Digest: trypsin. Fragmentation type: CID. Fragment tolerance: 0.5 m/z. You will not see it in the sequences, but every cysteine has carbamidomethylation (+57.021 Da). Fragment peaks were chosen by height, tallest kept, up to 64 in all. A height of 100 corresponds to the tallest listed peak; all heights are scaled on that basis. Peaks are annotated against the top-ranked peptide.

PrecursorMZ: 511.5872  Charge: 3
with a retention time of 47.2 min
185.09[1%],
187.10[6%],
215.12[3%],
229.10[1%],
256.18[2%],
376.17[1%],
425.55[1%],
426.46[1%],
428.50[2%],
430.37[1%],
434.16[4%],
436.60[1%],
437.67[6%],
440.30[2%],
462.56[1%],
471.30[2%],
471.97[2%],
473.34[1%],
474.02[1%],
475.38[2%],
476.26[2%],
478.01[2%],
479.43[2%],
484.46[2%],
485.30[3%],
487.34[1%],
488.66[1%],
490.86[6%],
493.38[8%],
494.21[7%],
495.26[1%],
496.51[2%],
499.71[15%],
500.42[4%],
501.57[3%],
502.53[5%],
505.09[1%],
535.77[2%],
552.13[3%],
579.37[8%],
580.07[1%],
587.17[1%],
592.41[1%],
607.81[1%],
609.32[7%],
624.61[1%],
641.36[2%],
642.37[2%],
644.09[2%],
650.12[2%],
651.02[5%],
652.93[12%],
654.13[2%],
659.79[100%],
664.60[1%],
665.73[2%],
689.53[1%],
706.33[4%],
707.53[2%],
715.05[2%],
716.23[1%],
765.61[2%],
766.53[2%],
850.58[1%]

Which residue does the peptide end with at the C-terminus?
It is arginine (R).

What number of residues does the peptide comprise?
The peptide is 12 residues long.

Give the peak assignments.
484.46	y3
609.32	y9²⁺
659.79	y10²⁺
215.12	b2

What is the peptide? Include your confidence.
TLTNNDFNEYK[+8.0142]R[+10.0083]
Confidence: secure, 99%
Could also be: none close

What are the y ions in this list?
y3, y9 and y10.

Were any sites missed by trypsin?
There are none.

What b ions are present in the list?
b2.

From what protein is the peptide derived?
Uncharacterized protein (NWMN_0770, A0A0H3K6W5), residues 6 to 17.